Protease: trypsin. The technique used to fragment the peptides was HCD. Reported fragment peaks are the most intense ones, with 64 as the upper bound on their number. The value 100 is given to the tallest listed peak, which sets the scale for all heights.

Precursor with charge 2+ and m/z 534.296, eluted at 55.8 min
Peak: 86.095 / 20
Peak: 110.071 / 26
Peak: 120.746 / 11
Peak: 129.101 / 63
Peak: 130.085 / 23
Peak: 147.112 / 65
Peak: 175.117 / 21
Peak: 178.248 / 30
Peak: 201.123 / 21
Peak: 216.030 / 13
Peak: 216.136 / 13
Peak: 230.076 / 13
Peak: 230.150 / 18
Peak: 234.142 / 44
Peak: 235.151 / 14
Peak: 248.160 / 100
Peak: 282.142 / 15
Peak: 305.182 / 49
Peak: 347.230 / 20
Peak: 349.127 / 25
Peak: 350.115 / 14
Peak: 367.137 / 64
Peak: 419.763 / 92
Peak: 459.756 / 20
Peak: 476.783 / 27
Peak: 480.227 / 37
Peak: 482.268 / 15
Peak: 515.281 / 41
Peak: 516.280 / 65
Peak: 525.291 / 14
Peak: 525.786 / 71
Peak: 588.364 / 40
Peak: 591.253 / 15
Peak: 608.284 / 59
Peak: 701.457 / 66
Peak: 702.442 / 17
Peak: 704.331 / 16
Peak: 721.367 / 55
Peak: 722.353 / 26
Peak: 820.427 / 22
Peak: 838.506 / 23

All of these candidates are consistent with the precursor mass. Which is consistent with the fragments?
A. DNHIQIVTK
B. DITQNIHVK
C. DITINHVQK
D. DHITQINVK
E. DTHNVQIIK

Choose A, DNHIQIVTK.

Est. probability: 99%
Peak labels:
m/z 86.095: imm. L/I
m/z 110.071: imm. H
m/z 129.101: y1-H2O
m/z 130.085: y1-NH3
m/z 147.112: y1
m/z 201.123: VT internal
m/z 230.076: b2
m/z 230.150: y2-H2O
m/z 248.160: y2
m/z 347.230: y3
m/z 349.127: b3-H2O
m/z 350.115: b3-NH3
m/z 367.137: b3
m/z 419.763: y7++
m/z 476.783: y8++
m/z 480.227: b4
m/z 525.291: precursor-H2O++
m/z 525.786: precursor-NH3++
m/z 588.364: y5
m/z 591.253: b5-NH3
m/z 608.284: b5
m/z 701.457: y6
m/z 704.331: b6-NH3
m/z 721.367: b6
m/z 820.427: b7
m/z 838.506: y7